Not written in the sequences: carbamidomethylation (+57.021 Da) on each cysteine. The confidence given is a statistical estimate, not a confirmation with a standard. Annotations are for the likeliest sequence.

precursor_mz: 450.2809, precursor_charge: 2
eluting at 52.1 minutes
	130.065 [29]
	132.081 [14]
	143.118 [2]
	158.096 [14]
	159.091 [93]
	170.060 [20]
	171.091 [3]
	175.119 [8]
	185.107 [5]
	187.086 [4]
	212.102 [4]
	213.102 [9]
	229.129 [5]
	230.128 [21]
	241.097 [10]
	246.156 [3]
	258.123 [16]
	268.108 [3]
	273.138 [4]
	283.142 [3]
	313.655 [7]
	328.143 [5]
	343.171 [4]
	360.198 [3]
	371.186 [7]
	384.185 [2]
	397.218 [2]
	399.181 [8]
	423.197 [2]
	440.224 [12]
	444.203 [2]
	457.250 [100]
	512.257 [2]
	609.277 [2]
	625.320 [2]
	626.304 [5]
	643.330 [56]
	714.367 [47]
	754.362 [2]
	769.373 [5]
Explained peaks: 143.118 a(2)
Proposed sequence: VADAVAILK - 50%

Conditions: Species listed for the study: Legionella pneumophila subsp. pneumophila and Legionella pneumophila subsp. pneumophila str. Philadelphia 1. Sample details: strain: Philadelphia 1 (ATCC 33152); extract: StrepXT affinity purification, SDS-PAGE gel band. Peptides were produced with trypsin as the protease. The mass spectrometer used for acquisition was Orbitrap Exploris 240.